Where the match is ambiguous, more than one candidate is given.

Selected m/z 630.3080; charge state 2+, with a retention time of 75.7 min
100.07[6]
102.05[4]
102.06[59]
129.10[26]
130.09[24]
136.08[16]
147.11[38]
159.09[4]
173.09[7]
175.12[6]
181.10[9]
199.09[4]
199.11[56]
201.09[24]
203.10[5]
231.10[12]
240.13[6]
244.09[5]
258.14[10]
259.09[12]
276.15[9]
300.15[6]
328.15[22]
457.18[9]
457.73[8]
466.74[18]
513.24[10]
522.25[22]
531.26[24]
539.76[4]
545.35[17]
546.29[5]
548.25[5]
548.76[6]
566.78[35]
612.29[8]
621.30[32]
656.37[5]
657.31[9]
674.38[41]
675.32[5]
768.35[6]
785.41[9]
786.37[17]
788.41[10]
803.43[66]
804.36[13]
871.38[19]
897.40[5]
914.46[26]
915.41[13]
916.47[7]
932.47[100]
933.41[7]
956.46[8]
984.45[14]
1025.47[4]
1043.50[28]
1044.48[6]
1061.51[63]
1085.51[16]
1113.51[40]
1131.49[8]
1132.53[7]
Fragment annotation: 147.11 = y1, 276.15 = y2, 674.38 = y5, 803.43 = y6, 932.47 = y7, 466.74 = y7^2+, 1061.51 = y8, 531.26 = y8^2+, 566.78 = y9^2+, 199.11 = b2, 328.15 = b3, 871.38 = b7, 1113.51 = b9, 129.10 = y1-H2O, 130.09 = y1-NH3, 258.14 = y2-H2O, 656.37 = y5-H2O, 785.41 = y6-H2O, 914.46 = y7-H2O, 457.73 = y7-H2O^2+, 1043.50 = y8-H2O, 1044.48 = y8-NH3, 522.25 = y8-H2O^2+, 181.10 = b2-H2O, 548.25 = b9-H2O^2+, 100.07 = a1, 300.15 = a3, 1085.51 = a9, 621.30 = precursor-H2O^2+, 173.09 = internal-AE-CO, 201.09 = internal-AE, 102.06 = Imm-E
Candidates:
1. [Formyl]-VAEEEERLEK 0.80
Precursor neutral mass: 1258.601 Da

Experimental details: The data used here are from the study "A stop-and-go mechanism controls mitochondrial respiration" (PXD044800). Taxon: Saccharomyces cerevisiae. Conditions of this sample: material: mitochondria. The proteins had been digested by trypsin. MS/MS acquired on Orbitrap Exploris 480.